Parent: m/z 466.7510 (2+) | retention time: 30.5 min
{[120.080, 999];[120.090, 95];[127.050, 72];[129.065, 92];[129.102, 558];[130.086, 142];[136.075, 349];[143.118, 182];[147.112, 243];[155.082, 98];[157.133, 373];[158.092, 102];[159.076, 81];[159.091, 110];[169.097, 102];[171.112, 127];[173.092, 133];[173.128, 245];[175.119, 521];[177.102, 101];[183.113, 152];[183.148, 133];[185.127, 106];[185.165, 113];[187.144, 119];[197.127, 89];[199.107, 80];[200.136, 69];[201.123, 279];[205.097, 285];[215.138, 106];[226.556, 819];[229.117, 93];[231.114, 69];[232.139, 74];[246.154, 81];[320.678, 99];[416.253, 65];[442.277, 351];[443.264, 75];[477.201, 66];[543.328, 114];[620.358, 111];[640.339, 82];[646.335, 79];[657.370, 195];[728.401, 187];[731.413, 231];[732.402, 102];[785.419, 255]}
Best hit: FGANTPLGR 0.99
Molecular formula: C41H65N13O12 | Error: -0.1 ppm | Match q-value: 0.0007 | Neutral mass: 931.487 Da
Identified fragments:
{[120.080, 999] (Imm-F);[120.090, 95] (n/a);[127.050, 72] (n/a);[129.065, 92] (n/a);[129.102, 558] (n/a);[130.086, 142] (n/a);[136.075, 349] (n/a);[143.118, 182] (n/a);[147.112, 243] (n/a);[155.082, 98] (n/a);[157.133, 373] (n/a);[158.092, 102] (y1-NH3);[159.076, 81] (n/a);[159.091, 110] (n/a);[169.097, 102] (n/a);[171.112, 127] (n/a);[173.092, 133] (n/a);[173.128, 245] (n/a);[175.119, 521] (y1);[177.102, 101] (a2);[183.113, 152] (n/a);[183.148, 133] (n/a);[185.127, 106] (n/a);[185.165, 113] (n/a);[187.144, 119] (n/a);[197.127, 89] (n/a);[199.107, 80] (n/a);[200.136, 69] (n/a);[201.123, 279] (n/a);[205.097, 285] (b2);[215.138, 106] (n/a);[226.556, 819] (n/a);[229.117, 93] (n/a);[231.114, 69] (n/a);[232.139, 74] (y2);[246.154, 81] (n/a);[320.678, 99] (y6-NH3++);[416.253, 65] (n/a);[442.277, 351] (y4);[443.264, 75] (n/a);[477.201, 66] (n/a);[543.328, 114] (y5);[620.358, 111] (n/a);[640.339, 82] (y6-NH3);[646.335, 79] (n/a);[657.370, 195] (y6);[728.401, 187] (y7);[731.413, 231] (n/a);[732.402, 102] (n/a);[785.419, 255] (y8)}

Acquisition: Enzyme: trypsin. Acquisition: HCD on Orbitrap Exploris 480.